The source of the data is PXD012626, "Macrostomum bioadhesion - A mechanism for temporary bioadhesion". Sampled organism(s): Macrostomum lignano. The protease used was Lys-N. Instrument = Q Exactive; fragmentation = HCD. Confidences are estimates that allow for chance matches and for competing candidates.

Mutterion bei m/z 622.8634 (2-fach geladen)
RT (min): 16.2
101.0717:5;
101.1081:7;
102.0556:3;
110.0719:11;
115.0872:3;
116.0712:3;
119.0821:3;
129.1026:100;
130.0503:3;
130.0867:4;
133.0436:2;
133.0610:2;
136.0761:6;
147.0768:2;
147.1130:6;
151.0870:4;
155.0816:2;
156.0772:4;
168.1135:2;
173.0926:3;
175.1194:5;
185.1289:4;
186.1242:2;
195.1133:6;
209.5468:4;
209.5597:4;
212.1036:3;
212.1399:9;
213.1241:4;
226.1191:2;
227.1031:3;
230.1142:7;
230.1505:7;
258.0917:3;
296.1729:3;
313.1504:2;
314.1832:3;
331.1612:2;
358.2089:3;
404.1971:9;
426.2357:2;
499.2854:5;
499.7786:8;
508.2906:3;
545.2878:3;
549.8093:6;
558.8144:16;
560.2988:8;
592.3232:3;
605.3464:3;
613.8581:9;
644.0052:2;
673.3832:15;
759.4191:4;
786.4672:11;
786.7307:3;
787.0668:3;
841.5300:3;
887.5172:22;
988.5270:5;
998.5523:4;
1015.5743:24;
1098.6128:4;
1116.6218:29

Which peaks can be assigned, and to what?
{"y1": 147.11, "y3": 404.20, "y4": 560.30, "y5": 673.38, "y6": 786.47, "y7": 887.52, "y8": 1015.57, "y8^2+": 508.29, "y9": 1116.62, "y9^2+": 558.81, "b2": 230.15, "b3": 358.21, "b7": 841.53, "b9": 1098.61, "b9^2+": 549.81, "y1-18": 129.10, "y1-17": 130.09, "y8-17": 998.55, "y8-18^2+": 499.29, "y8-17^2+": 499.78, "b2-18": 212.14, "b2-17": 213.12, "a1": 101.11, "precursor-18^2+": 613.86, "int TQ-18": 212.10, "int TQ": 230.11, "int PC(cam)": 258.09, "int TQT-18": 313.15, "int TQT": 331.16, "imm. Q": 101.07, "imm. C(cam)": 133.04}

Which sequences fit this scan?
KTQTIIRPC(cam)K (0.99)